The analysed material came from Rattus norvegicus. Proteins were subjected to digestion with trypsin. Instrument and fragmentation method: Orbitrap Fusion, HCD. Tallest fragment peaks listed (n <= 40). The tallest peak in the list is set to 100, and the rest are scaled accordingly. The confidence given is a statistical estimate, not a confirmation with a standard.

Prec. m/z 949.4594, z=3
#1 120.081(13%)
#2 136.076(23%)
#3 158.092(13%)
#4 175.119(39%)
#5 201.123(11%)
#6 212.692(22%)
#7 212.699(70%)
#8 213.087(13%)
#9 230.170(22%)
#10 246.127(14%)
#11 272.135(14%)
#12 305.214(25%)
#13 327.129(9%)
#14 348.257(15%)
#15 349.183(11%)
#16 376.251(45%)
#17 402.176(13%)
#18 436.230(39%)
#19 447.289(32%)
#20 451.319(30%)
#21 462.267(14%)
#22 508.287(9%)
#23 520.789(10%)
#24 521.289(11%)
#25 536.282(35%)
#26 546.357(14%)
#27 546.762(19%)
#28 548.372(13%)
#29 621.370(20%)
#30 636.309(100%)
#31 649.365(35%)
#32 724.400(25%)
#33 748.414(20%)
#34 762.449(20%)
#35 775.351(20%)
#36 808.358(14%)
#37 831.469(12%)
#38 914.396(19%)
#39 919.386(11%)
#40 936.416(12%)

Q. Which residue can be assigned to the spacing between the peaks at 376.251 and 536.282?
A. A gap of 160.031 fits cysteine (C) with carbamidomethylation, residue mass 160.031.

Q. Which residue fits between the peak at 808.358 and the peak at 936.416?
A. The gap is 128.058, which matches glutamine (Q), residue mass 128.059.

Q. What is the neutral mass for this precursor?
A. Computed: 2845.356 Da. Method: (m/z − 1.00728) × 3.

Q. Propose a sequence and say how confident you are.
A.
1. (+304.21)-AC(+57.02)LISLGYDVENDRQGDAEFNR (0.99)

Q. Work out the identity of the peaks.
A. F immonium 120.081, Y immonium 136.076, y1-NH3 158.092, y1 175.119, int. IS 201.123, y2-NH3 272.135, tag ion 305.214, a1 348.257, b1 376.251, y3 436.230, a2 508.287, b2 536.282, y9^2 546.762, a3 621.370, y5 636.309, b3 649.365, b4 762.449, y13^2 775.351, y7 808.358, b5-H2O 831.469, y15^2 914.396, y8-NH3 919.386, y8 936.416

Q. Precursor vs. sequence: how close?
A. The m/z should be 949.4615 in theory, so the error is -2.2 ppm.